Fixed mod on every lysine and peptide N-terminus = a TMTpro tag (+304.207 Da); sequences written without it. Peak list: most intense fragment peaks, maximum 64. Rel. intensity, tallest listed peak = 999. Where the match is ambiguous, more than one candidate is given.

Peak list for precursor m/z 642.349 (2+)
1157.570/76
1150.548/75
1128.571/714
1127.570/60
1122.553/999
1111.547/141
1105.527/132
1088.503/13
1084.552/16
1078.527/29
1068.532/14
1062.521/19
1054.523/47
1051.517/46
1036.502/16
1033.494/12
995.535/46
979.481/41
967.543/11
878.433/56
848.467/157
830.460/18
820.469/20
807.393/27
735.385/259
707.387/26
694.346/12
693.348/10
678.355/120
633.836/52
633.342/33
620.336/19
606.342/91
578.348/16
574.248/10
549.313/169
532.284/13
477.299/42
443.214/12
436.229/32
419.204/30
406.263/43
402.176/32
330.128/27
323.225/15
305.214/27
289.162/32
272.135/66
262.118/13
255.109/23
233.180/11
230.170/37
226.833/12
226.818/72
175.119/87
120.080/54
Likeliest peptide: TAEELFNR
Posterior probability: 99%
Mods: only the fixed ones
Calculated mass: 1282.6842 Da
Explained intensity: 37%
Bonds covered: 7 of 7
Source protein: L,D-TPase catalytic domain-containing protein (Bd3176, Q6MII1)
Species: Bdellovibrio bacteriovorus
Ions assigned:
1157.570/76 unassigned
1150.548/75 unassigned
1128.571/714 unassigned
1127.570/60 unassigned
1122.553/999 unassigned
1111.547/141 unassigned
1105.527/132 unassigned
1088.503/13 unassigned
1084.552/16 unassigned
1078.527/29 unassigned
1068.532/14 unassigned
1062.521/19 unassigned
1054.523/47 unassigned
1051.517/46 unassigned
1036.502/16 unassigned
1033.494/12 unassigned
995.535/46 b(6)+
979.481/41 unassigned
967.543/11 a(6)+
878.433/56 y(7)+
848.467/157 b(5)+
830.460/18 b(5)-H2O+
820.469/20 a(5)+
807.393/27 y(6)+
735.385/259 b(4)+
707.387/26 a(4)+
694.346/12 unassigned
693.348/10 unassigned
678.355/120 y(5)+
633.836/52 parent-NH3++
633.342/33 parent-H2O++
620.336/19 unassigned
606.342/91 b(3)+
578.348/16 a(3)+
574.248/10 unassigned
549.313/169 y(4)+
532.284/13 y(4)-NH3+
477.299/42 b(2)+
443.214/12 int(AEEL)
436.229/32 y(3)+
419.204/30 y(3)-NH3+
406.263/43 b(1)+
402.176/32 unassigned
330.128/27 int(AEE)
323.225/15 unassigned
305.214/27 whole tag
289.162/32 y(2)+
272.135/66 y(2)-NH3+
262.118/13 unassigned
255.109/23 unassigned
233.180/11 unassigned
230.170/37 unassigned
226.833/12 unassigned
226.818/72 unassigned
175.119/87 y(1)+
120.080/54 Imm-F

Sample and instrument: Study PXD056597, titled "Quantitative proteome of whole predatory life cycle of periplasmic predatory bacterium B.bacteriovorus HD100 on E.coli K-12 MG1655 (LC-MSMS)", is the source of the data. The biological source of the sample is Bdellovibrio bacteriovorus HD100. Experimental condition: strain: HD100 and K-12 MG1655; material: cell pellet; genotype: wild type; medium: Ca/HEPES buffer. Proteins were cut into peptides with trypsin. MS instrument: Orbitrap Fusion Lumos.